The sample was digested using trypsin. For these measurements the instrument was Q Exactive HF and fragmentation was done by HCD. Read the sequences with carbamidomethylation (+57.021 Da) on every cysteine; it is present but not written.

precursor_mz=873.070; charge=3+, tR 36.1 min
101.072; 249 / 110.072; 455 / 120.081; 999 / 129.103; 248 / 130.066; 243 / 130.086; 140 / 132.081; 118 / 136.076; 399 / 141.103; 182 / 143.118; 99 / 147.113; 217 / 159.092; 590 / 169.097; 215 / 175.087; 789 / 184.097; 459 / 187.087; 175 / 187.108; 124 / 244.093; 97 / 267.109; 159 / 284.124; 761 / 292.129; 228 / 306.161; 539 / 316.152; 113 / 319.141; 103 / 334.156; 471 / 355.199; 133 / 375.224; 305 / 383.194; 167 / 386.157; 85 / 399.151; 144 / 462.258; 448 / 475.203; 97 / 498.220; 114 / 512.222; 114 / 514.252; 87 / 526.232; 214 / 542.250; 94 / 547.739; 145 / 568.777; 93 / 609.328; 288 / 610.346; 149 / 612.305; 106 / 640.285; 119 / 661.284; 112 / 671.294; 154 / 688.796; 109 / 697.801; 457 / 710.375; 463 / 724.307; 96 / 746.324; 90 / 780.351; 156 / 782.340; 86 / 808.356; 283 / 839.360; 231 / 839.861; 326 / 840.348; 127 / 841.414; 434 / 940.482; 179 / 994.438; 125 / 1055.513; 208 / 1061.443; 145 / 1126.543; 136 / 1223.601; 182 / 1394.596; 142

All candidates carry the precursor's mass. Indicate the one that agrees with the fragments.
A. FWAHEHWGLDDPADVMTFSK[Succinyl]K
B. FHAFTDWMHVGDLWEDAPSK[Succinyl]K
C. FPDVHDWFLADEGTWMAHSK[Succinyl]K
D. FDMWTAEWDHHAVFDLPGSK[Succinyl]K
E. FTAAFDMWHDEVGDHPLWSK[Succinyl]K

The answer is A, FWAHEHWGLDDPADVMTFSK[Succinyl]K. The number of matched b and y ions is 22 for A, 4 for B, 3 for C, 3 for D and 3 for E.

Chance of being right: 0.90
Ion assignments:
- y1, 147.11
- y2, 375.22
- y3, 462.26
- y4, 609.33
- y5, 710.38
- y6, 841.41
- y7, 940.48
- y8, 1055.51
- y9, 1126.54
- y10, 1223.60
- y10^2, 612.31
- b2, 334.16
- b4, 542.25
- b5, 671.29
- b6, 808.36
- b7, 994.44
- b8^2, 526.23
- b10^2, 640.29
- b11, 1394.60
- b11^2, 697.80
- b12^2, 746.32
- b14^2, 839.36
- y1-H2O, 129.10
- y1-NH3, 130.09
- b11-H2O^2, 688.80
- a2, 306.16
- int(PA-CO), 141.10
- int(PA), 169.10
- int(HE), 267.11
- int(DPA), 284.12
- int(SK[Succinyl]), 316.15
- int(PADV), 383.19
- int(DDPA), 399.15
- int(AHEH), 475.20
- imm. H, 110.07
- imm. F, 120.08
- imm. W, 159.09
- b14^2 isotope, 839.86